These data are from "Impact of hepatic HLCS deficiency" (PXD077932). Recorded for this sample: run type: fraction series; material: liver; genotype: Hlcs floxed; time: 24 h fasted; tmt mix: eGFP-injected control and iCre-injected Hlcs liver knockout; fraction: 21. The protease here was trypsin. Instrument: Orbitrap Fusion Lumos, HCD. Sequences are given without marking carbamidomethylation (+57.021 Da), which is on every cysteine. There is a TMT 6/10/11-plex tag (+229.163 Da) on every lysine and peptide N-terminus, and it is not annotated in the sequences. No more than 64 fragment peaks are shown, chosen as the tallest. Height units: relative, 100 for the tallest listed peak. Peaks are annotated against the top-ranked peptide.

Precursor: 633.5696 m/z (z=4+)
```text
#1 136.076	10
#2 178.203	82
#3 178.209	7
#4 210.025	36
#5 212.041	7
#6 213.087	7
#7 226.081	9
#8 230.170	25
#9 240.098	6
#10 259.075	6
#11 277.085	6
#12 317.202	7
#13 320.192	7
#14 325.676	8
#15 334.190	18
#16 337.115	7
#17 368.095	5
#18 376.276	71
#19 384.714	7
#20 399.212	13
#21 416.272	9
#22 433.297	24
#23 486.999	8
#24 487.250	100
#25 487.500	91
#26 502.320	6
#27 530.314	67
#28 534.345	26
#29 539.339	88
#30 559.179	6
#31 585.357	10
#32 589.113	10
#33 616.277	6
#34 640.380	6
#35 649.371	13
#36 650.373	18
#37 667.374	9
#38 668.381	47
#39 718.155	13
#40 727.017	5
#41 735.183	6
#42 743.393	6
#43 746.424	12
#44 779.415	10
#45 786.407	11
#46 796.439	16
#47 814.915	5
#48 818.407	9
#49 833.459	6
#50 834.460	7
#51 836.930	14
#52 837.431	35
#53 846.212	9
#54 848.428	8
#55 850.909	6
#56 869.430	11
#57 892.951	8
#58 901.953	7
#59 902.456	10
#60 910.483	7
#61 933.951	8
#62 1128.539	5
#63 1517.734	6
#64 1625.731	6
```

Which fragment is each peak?
- y1, 376.276
- b3, 530.314
- y3, 534.345
- whole tag, 230.170
- y2, 433.297
- b4^2, 334.190
- y4, 649.371
- y5, 746.424
- b2, 416.272
- b4, 667.374
- b4-NH3^2, 325.676
- b1, 317.202
- a3, 502.320
- y6, 833.459

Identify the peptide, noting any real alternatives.
SVNHETSGGRPM(+15.99)AESPDTGK (high, 99%)

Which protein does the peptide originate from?
SH3 domain-containing protein 19 (Sh3d19, Q91X43), residues 114 to 133.

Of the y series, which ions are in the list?
y1, y2, y3, y4, y5 and y6.